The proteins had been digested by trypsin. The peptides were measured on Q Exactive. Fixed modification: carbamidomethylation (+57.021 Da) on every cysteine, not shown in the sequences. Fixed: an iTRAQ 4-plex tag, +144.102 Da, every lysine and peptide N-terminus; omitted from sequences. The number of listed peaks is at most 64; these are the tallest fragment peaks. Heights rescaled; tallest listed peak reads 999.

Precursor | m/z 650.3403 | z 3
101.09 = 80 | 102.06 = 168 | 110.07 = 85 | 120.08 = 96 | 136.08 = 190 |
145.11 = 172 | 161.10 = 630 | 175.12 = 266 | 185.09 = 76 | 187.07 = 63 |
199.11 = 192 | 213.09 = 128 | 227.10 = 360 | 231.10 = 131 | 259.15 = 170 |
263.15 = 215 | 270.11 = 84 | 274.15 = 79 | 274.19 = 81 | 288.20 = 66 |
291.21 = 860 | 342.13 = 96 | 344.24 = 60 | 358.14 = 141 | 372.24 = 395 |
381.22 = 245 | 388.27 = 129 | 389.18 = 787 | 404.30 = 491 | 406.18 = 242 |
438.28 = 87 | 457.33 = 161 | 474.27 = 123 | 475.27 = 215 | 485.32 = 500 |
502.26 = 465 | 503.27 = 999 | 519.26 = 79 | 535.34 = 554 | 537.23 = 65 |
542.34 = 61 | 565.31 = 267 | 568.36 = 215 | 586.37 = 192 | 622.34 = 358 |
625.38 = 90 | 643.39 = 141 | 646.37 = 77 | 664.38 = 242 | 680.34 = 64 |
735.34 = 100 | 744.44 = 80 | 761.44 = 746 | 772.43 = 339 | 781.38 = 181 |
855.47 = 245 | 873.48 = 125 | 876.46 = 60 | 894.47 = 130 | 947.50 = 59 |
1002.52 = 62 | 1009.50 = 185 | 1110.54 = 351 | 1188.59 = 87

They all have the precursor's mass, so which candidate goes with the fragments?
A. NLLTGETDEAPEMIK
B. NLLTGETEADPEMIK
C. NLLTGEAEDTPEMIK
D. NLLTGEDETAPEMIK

Best fit: B
Totals of matched b and y ions: 14 for A, 17 for B, 13 for C and 13 for D.

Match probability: 99%
Peak annotations: immonium E = 102.06, tag ion = 145.11, int(DP-CO) = 185.09, int(GE) = 187.07, int(PE-CO) = 199.11, int(DP) = 213.09, int(PE) = 227.10, int(ET) = 231.10, b1+ = 259.15, y1-NH3+ = 274.19, y1+ = 291.21, int(DPE) = 342.13, a2+ = 344.24, int(PEM) = 358.14, b2+ = 372.24, y5++ = 381.22, y2+ = 404.30, a3+ = 457.33, b3+ = 485.32, y3+ = 535.34, b4-H2O+ = 568.36, b4+ = 586.37, b5-H2O+ = 625.38, b5+ = 643.39, y4-H2O+ = 646.37, y4+ = 664.38, a6+ = 744.44, y5+ = 761.44, b6+ = 772.43, b7-H2O+ = 855.47, b7+ = 873.48, y6+ = 876.46, y7+ = 947.50, b8+ = 1002.52, b10+ = 1188.59